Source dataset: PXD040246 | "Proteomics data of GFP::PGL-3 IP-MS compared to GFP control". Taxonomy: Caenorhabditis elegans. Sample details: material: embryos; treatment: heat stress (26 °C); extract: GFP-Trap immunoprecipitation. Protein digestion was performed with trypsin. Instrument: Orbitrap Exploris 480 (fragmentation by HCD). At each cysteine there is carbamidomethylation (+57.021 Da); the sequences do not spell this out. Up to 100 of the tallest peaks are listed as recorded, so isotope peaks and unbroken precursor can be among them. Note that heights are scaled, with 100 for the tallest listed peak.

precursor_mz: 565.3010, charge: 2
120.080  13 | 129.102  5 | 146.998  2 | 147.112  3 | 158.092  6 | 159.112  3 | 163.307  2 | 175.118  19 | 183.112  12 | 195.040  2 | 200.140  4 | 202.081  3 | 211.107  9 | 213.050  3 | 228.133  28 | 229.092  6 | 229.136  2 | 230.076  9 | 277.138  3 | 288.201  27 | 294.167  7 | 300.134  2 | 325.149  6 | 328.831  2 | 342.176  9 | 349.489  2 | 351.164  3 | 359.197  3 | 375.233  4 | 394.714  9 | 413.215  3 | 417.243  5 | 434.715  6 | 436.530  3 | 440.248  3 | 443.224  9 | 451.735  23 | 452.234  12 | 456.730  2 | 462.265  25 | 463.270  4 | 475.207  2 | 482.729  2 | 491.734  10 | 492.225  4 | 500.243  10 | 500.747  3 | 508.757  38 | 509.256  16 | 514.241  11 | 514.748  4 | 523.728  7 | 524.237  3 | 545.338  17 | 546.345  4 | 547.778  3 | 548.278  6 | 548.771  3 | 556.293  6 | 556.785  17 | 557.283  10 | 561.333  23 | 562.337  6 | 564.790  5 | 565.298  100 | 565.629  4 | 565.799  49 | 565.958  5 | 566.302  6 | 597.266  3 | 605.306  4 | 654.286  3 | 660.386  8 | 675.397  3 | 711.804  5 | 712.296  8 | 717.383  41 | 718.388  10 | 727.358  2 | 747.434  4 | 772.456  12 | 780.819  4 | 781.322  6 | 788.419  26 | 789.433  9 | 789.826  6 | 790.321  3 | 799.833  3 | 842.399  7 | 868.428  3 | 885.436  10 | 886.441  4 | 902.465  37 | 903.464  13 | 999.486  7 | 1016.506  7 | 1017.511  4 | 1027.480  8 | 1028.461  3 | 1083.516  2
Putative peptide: LNNAGDKEIR [99%]
Modifications: none
Backbone bonds with an ion: 8 of 9
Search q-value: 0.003
Protein match: F-ATPase gamma subunit (CELE_Y69A2AR.18, Q95XJ0)
Specificity: one end was not made by the enzyme
Residues whose order the peaks leave open: G5-D6
Interpreted peaks:
y1-NH3 158.092
y1 175.118
a2 200.140
b2-NH3 211.107
b2 228.133
int NN 229.092
b2 iso1 229.136
y2 288.201
b3-NH3 325.149
b3 342.176
y6²⁺ 359.197
y7²⁺ 394.714
b4 413.215
y3 417.243
y8-NH3²⁺ 443.224
y8²⁺ 451.735
y8²⁺ iso1 452.234
y9-NH3²⁺ 500.243
y9-NH3²⁺ iso1 500.747
y9²⁺ 508.757
y9²⁺ iso1 509.256
y4 545.338
y4 iso1 546.345
precursor-H2O²⁺ 556.293
precursor-NH3²⁺ 556.785
precursor-NH3²⁺ iso1 557.283
precursor²⁺ 565.298
precursor²⁺ iso1 565.799
precursor²⁺ iso2 566.302
y6 717.383
y6 iso1 718.388
y7 788.419
b8 842.399
y8-NH3 885.436
y8-NH3 iso1 886.441
y8 902.465
y8 iso1 903.464
y9-NH3 999.486
y9 1016.506
y9 iso1 1017.511